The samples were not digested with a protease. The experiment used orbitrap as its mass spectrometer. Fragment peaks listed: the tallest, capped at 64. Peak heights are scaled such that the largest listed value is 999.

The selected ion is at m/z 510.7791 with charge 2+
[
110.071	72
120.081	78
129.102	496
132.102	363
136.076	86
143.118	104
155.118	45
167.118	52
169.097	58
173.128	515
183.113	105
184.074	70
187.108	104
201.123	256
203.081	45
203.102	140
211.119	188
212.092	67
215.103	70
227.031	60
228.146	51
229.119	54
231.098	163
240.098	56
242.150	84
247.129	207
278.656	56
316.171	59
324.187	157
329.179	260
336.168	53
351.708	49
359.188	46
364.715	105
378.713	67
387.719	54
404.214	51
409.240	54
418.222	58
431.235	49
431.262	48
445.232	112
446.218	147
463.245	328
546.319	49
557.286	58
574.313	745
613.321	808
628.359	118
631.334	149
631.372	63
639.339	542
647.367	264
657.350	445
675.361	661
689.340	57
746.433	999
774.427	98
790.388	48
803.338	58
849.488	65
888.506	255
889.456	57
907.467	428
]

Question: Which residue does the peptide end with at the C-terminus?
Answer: L/I, that is, leucine or isoleucine.

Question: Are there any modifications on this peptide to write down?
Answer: No, none to report.

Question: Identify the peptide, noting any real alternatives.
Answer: ARMSKTVDL
Est. probability: 99%

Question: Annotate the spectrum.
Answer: 746.433 a7; 574.313 b5; 675.361 b6; 657.350 b6-H2O; 132.102 y1; 647.367 a6; 329.179 b6-H2O^2+; 247.129 y2; 211.119 b2-NH3; 446.218 b4; 445.232 b8^2+; 774.427 b7; 378.713 b7-H2O^2+; 557.286 b5-NH3; 418.222 a4; 889.456 b8; 278.656 b5-H2O^2+; 387.719 b7^2+; 229.119 y2-H2O; 228.146 b2; 546.319 a5; 359.188 b3

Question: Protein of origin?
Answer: DNA replication licensing factor MCM3 (MCM3, P25205), residues 631 to 639.